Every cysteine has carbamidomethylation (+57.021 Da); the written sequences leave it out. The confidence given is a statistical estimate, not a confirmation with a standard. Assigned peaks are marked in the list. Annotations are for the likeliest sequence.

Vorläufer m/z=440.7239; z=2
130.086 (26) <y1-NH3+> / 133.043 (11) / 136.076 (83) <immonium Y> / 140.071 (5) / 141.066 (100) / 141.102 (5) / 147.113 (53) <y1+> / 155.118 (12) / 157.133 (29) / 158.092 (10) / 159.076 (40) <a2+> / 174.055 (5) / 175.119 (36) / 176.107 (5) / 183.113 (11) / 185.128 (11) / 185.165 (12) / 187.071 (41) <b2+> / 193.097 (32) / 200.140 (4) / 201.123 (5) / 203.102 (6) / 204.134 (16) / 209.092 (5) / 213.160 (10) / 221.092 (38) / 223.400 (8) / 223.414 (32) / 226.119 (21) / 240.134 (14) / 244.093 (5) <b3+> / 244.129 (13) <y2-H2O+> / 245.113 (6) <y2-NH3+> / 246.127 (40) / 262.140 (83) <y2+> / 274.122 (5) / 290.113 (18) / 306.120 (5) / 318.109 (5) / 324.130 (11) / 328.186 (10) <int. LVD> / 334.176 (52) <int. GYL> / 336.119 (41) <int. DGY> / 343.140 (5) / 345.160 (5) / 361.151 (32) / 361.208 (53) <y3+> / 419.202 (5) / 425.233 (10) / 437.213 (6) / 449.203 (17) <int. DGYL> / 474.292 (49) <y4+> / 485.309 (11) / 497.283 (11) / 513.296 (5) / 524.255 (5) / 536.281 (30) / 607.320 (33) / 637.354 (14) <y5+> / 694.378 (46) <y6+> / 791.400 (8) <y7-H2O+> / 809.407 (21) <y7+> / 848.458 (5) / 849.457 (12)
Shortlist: {"ADGYLVDK": "99%"}
Formula: C39H61N9O14
Mass error: -0.6 ppm
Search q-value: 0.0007
From protein: phosphogluconate dehydrogenase (NADP(+)-dependent, decarboxylating) (KK1_020724, A0A151UAY8)
Protein positions: 63-70
Organism: Cajanus cajan
Measured neutral mass: 879.433 Da

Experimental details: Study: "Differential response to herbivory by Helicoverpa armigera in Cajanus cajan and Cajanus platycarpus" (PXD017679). The sample was sourced from Cajanus cajan. The sample: material: leaf. Proteins were proteolysed with trypsin. What were the spectra measured on? Q Exactive HF.